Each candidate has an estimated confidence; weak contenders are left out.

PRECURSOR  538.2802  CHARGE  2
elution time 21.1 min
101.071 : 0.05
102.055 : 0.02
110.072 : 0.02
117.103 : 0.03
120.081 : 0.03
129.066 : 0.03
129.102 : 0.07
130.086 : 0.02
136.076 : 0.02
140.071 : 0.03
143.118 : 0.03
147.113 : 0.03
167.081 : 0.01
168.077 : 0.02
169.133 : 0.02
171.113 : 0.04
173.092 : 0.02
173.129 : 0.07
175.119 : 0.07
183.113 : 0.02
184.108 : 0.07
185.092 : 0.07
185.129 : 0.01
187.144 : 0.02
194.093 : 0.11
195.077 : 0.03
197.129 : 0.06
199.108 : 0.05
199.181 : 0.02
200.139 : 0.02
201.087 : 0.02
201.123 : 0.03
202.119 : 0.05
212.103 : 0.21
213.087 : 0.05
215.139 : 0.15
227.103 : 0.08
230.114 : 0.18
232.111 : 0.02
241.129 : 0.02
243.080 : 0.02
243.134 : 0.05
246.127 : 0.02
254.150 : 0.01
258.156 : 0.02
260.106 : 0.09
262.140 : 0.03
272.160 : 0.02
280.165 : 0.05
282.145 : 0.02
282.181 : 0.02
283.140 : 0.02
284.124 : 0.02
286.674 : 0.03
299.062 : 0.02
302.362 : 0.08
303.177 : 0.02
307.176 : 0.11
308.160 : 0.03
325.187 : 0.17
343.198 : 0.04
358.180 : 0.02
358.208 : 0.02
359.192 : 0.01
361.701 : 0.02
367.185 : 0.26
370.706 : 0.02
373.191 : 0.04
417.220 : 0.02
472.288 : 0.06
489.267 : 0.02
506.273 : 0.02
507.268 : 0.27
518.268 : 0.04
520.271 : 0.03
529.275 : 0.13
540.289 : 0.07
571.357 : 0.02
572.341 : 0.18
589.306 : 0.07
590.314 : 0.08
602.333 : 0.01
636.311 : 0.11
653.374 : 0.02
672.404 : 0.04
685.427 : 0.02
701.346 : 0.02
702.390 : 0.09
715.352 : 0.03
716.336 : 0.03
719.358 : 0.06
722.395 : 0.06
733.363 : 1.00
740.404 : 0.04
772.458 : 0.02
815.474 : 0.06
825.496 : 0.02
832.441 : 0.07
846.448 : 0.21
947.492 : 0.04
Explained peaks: 175.119 = y1 +R; 303.177 = y2 +Q; 507.268 = y4 +GF; 636.311 = y5 +E; 733.363 = y6 +P; 367.185 = y6(2+); 846.448 = y7 +L; 947.492 = y8 +T; 230.114 = b2 +QT; 343.198 = b3 +L; 715.352 = y6-18; 716.336 = y6-17; 358.180 = y6-18(2+); 212.103 = b2-18; 213.087 = b2-17; 325.187 = b3-18; 101.071 = a1; 202.119 = a2; 529.275 = parent-18(2+); 187.144 = int. TL-28; 197.129 = int. TL-18; 199.108 = int. PE-28; 215.139 = int. TL; 227.103 = int. PE; 284.124 = int. PEG; 102.055 = Imm-E; 120.081 = Imm-F
Candidate sequences:
  QTLPEGFQR, almost certain, 99%
Mods: none; Calculated monoisotopic mass: 1074.5458 Da; Error: +0.0 ppm; Matched intensity: 55%; Bonds covered: 7 of 8; Protein: Acetyl-coenzyme A carboxylase carboxyl transferase subunit beta (accD, A0A129BID4); Residues: 242-250; Order taken from the database: G6-F7

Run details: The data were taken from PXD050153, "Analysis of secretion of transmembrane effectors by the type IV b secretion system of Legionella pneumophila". The material is from Legionella pneumophila. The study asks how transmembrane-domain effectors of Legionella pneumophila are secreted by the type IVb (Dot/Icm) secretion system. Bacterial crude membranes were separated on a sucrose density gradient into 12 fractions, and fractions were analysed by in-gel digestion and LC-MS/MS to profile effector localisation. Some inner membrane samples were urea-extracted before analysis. The peptides come from proteins digested with trypsin. Measured on Q Exactive (HCD).